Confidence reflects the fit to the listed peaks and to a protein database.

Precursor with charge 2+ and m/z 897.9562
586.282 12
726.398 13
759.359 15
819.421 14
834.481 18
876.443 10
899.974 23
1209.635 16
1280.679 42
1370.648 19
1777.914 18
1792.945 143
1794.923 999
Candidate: (cam)-TGEAVAEKDSEITFIK
ID confidence: 0.25
Competing matches: TGE(cam)AVAEKDSEITFIK [0.10]; none of these [0.65]
Localization is not certain.
Neutral mass: 1793.898 Da
Ions assigned for the leading candidate:
  1794.923 parent
  1280.679 y11
  1370.648 b13-H2O
  1209.635 y10
  759.359 b14-H2O++
  586.282 b6

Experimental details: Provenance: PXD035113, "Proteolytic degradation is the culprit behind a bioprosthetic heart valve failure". Source organism: Homo sapiens. Proteins were subjected to digestion with trypsin. The experiment used maXis as its mass spectrometer.